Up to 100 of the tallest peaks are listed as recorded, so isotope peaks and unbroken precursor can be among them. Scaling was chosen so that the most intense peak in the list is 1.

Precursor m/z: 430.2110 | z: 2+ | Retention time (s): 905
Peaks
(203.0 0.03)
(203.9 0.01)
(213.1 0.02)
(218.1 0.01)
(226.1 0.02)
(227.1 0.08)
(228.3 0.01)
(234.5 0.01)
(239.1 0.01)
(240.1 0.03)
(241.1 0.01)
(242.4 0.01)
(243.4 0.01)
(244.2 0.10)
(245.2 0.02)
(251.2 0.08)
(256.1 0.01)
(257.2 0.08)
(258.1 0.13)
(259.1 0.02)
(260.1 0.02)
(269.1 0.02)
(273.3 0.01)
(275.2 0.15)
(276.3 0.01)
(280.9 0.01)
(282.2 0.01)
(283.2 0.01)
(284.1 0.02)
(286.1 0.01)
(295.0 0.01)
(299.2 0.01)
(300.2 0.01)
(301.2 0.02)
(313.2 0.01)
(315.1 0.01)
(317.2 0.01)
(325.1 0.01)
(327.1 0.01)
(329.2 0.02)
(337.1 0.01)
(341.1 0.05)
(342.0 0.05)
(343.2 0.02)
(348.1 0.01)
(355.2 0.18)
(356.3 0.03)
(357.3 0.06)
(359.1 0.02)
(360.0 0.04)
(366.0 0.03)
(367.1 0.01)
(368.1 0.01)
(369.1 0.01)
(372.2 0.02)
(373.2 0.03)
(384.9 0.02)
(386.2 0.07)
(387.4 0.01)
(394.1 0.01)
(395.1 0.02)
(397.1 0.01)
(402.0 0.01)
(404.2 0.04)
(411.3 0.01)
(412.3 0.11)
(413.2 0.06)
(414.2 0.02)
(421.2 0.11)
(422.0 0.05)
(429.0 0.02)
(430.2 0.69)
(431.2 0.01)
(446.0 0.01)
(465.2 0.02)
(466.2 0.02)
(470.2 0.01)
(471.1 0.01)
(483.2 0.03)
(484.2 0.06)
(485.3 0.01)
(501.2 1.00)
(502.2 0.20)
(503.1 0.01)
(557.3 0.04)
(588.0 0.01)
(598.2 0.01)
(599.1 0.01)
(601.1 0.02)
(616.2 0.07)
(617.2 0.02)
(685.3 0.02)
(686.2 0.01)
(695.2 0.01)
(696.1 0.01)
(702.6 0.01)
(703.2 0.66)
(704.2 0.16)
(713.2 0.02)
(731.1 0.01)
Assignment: GVSDPEQK
Estimated confidence: 99%
Precursor mass error: -1.0 ppm
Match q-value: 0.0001
Organism: Bacillus subtilis
Fragment matches:
226.1,b3-H2O
244.2,b3
257.2,y2-H2O
258.1,y2-NH3
275.2,y2
341.1,b4-H2O
359.1,b4
386.2,y3-H2O
404.2,y3
421.2,precursor-H2O++
483.2,y4-H2O
484.2,y4-NH3
485.3,y4-NH3 isotope
501.2,y4
502.2,y4 isotope
616.2,y5
617.2,y5 isotope
703.2,y6
704.2,y6 isotope
713.2,b7

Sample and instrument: The sample comes from Bacillus subtilis subsp. subtilis NCIB 3610 = ATCC 6051 = DSM 10. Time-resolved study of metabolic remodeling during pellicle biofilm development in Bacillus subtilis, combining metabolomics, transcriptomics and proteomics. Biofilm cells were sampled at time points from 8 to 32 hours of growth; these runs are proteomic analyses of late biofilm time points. The sample: strain: NCIB 3610; material: pellicle biofilm cells; time: 32 h. Proteins were proteolysed with trypsin. Fragmentation = HCD. The fragment scans are low resolution (about ±0.5 m/z).